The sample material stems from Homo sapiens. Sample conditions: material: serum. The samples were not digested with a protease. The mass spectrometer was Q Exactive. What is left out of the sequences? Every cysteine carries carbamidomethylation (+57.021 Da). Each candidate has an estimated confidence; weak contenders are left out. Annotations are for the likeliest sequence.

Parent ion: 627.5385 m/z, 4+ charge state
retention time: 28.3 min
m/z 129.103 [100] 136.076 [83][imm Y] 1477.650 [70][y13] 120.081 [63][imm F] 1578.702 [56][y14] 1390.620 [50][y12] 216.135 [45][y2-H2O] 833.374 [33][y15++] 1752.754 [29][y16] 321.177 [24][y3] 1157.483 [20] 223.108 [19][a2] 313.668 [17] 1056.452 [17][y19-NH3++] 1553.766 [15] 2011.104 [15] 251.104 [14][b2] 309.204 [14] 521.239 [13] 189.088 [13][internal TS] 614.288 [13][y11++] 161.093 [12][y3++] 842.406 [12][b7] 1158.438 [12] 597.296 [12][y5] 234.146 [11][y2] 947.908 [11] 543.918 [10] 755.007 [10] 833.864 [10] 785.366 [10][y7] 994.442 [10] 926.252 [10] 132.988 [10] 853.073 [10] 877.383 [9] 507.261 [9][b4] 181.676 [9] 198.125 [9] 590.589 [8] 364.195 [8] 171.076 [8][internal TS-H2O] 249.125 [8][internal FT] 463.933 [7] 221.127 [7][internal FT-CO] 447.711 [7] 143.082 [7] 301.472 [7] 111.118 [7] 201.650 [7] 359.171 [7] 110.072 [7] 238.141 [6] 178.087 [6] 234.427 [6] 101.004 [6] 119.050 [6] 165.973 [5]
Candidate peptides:
1. YSKQFTSSTSYNRGDSTFESKS (0.99)
PTMs: none | Molecular formula: C107H159N29O41 | Explained intensity: 59% | Protein match: Fibrinogen alpha chain (FGA, P02671) | Species: Homo sapiens | Precursor neutral mass: 2506.125 Da | Order not shown by the fragments: Y1-S2, K3-Q4, F5-T6, N12-D15, S16-T17, F18-E19, K21-S22